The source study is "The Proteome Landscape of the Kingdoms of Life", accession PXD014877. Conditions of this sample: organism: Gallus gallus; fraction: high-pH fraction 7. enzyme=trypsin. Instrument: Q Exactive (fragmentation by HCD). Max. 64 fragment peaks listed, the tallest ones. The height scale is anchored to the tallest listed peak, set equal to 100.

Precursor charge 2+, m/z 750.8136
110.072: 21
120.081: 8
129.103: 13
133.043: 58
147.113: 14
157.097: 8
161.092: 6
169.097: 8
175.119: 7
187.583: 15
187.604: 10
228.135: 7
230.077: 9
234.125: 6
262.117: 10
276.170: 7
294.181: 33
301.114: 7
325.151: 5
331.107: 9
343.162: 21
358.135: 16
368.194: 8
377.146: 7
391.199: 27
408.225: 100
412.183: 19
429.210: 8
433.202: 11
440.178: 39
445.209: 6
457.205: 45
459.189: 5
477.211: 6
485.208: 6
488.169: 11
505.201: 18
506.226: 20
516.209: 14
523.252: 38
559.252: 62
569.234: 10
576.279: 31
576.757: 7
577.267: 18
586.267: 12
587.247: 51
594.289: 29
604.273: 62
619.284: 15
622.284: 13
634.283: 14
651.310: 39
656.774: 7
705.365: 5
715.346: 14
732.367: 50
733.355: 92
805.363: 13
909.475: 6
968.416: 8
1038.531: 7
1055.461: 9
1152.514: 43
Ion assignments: 147.11 is y1 +K, 433.20 is y4 +NGD, 619.28 is y5 +W, 805.36 is y6 +W, 968.42 is y7 +Y, 1055.46 is y8 +S, 1152.51 is y9 +P, 576.76 is y9 2+, 656.77 is y10 2+ +C[Carbamidomethyl], 129.10 is y1-H2O, 331.11 is b3-H2O, 161.09 is a2, 133.04 is immonium C(cam)
Candidate sequences:
- TSC[Carbamidomethyl]PSYWWNGDK (0.90)
Mods: carbamidomethylation on C3
Error: -0.9 ppm
Explained intensity: 16%
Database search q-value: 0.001
Precursor neutral mass: 1499.613 Da
Peptide ends: one end was not made by the enzyme
Residues whose order the peaks leave open: T1-S2, N9-D11